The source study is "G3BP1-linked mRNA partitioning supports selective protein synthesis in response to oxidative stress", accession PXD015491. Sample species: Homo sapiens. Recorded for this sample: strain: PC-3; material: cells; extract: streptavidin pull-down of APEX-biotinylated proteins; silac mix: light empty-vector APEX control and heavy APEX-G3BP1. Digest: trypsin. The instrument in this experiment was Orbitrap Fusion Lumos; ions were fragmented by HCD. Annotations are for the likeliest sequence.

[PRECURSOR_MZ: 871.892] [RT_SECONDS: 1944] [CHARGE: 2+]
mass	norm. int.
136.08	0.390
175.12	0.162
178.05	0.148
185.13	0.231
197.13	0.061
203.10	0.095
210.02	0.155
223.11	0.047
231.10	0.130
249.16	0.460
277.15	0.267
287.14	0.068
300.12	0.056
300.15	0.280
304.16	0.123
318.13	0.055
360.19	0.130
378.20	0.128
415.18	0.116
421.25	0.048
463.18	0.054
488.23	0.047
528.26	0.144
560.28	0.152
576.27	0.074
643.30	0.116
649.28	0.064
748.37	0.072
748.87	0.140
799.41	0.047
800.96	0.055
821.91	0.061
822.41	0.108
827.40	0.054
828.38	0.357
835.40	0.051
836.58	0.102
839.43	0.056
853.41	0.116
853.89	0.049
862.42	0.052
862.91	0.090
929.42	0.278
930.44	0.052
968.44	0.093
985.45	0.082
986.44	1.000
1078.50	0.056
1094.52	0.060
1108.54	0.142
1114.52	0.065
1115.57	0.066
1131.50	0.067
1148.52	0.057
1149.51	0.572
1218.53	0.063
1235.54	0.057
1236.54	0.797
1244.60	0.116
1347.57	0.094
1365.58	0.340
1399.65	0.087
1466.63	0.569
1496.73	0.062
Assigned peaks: 185.13 (y1 +R(+10.01)), 300.15 (y2 +D), 415.18 (y3 +D), 528.26 (y4 +I), 643.30 (y5 +D), 828.38 (y7 +GQ), 929.42 (y8 +T), 986.44 (y9 +G), 1149.51 (y10 +Y), 1236.54 (y11 +S), 1365.58 (y12 +E), 1466.63 (y13 +T), 277.15 (b2 +YL), 378.20 (b3 +T), 968.44 (y9-H2O), 1131.50 (y10-H2O), 1218.53 (y11-H2O), 1347.57 (y12-H2O), 360.19 (b3-H2O), 576.27 (b5-H2O), 249.16 (a2), 203.10 (internal-TE-CO), 231.10 (internal-TE), 287.14 (internal-TGQ), 300.12 (internal-TES-H2O), 318.13 (internal-TES), 136.08 (imm(Y))
First choice: YLTESYGTGQDIDDR(+10.01)
How sure: 99%
Other possibilities: none found
Modifications: a heavy SILAC label on R15; Intensity explained: 70%; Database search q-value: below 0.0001; Protein's organism: Homo sapiens; Order taken from the database: Y1-L2, G9-Q10